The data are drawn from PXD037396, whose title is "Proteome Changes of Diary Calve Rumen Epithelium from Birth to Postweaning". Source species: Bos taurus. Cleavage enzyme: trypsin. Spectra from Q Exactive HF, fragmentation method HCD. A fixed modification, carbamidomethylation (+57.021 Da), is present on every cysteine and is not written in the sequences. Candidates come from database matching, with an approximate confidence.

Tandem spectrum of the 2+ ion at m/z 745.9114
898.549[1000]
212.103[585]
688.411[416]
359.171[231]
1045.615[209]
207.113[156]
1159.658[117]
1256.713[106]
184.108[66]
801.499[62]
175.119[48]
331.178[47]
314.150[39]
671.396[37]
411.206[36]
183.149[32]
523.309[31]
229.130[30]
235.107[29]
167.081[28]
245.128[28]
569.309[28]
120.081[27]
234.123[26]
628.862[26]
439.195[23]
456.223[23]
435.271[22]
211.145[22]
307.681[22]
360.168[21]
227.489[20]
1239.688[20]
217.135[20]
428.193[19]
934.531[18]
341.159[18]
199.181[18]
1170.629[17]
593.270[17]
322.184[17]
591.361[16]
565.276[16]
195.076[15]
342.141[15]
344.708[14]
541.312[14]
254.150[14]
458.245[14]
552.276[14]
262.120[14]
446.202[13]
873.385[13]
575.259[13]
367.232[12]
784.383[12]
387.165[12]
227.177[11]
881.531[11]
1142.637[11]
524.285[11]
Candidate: SFPNFPIPGVLFR (prob. 0.99)
PTMs: none | Formula: C74H107N17O16 | Theoretical neutral mass: 1489.8082 Da | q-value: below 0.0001
Annotated peaks: [(120.081, "imm F"), (175.119, "y(1)"), (183.149, "int PI-28"), (184.108, "int PN-28"), (207.113, "a(2)"), (211.145, "int PI"), (212.103, "int PN"), (234.123, "int NF-28"), (235.107, "b(2)"), (245.128, "int FP"), (254.150, "int PGV"), (262.120, "int NF"), (314.150, "b(3)-18"), (322.184, "y(2)"), (344.708, "y(6)^2+"), (359.171, "int FPN"), (367.232, "int IPGV"), (428.193, "b(4)-18"), (435.271, "y(3)"), (446.202, "b(4)"), (456.223, "int PNFP"), (523.309, "y(9)^2+"), (565.276, "a(5)"), (569.309, "int PNFPI"), (575.259, "b(5)-18"), (591.361, "y(5)"), (593.270, "b(5)"), (628.862, "y(11)^2+"), (688.411, "y(6)"), (801.499, "y(7)"), (881.531, "y(8)-17"), (898.549, "y(8)"), (1045.615, "y(9)"), (1142.637, "y(10)-17"), (1159.658, "y(10)"), (1239.688, "y(11)-17"), (1256.713, "y(11)")]